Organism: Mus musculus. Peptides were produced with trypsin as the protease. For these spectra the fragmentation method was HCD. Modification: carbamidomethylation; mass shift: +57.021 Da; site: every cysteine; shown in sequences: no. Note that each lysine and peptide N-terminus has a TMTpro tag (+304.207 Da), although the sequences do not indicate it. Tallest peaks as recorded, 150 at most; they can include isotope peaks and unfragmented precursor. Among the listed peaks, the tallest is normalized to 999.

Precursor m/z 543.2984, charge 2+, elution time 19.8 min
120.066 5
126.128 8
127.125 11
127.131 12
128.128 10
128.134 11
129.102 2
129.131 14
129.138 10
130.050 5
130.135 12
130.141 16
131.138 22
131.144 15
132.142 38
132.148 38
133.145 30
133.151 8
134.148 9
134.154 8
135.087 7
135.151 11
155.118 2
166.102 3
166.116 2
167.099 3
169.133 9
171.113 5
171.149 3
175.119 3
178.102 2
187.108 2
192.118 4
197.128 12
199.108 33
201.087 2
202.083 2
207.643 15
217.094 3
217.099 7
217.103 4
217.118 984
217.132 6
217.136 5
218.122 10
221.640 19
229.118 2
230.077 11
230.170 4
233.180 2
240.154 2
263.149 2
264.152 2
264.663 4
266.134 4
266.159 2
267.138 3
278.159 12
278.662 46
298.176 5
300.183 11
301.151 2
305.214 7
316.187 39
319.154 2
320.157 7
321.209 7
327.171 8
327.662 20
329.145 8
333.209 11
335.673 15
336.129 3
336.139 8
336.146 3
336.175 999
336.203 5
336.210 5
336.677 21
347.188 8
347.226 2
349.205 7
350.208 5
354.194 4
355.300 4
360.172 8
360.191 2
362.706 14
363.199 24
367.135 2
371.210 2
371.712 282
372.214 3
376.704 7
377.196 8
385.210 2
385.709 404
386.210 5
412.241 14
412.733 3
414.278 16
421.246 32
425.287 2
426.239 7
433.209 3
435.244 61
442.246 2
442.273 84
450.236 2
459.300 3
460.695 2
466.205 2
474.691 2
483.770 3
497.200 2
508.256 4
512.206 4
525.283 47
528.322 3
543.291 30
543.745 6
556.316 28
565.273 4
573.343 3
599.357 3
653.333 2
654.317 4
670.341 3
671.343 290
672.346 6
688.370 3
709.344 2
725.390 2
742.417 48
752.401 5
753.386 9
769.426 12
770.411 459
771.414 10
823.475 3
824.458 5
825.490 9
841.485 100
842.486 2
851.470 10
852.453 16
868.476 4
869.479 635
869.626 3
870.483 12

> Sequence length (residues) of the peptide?
Its length is 7 residues.

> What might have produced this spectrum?
* HNDVVPT (prob. 98%)

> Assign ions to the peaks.
217.12 y2, 869.48 b5, 770.41 b4, 385.71 b4^2+, 671.34 b3, 841.49 a5, 442.27 b1, 435.24 b5^2+, 742.42 a4, 316.19 y3, 132.14 tag reporter, 132.15 tag reporter, 199.11 y2-18, 133.15 tag reporter, 556.32 b2, 131.14 tag reporter, 130.14 tag reporter, 414.28 a1, 852.45 b5-17, 131.14 tag reporter, 129.13 tag reporter, 870.48 b5 isotope, 197.13 int VP, 130.14 tag reporter, 127.13 tag reporter, 127.13 tag reporter, 128.13 tag reporter, 135.15 tag reporter, 230.08 int ND, 851.47 b5-18, 218.12 y2 isotope, 129.14 tag reporter, 771.41 b4 isotope, 128.13 tag reporter, 134.15 tag reporter, 753.39 b4-17, 169.13 int VP-28, 377.20 b4-17^2+, 133.15 tag reporter, 134.15 tag reporter, 126.13 tag reporter, 329.15 int NDV, 426.24 b5-18^2+, 305.21 cleaved tag, 376.70 b4-18^2+, 672.35 b3 isotope, 386.21 b4^2+ isotope, 298.18 y3-18, 120.07 y1, 752.40 b4-18, 654.32 b3-17, 483.77 b6^2+, 528.32 a2, 653.33 b3-18, 202.08 int ND-28, 842.49 a5 isotope

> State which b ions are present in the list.
b1, b2, b3, b4, b5 and b6.

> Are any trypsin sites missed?
Missed sites: 0.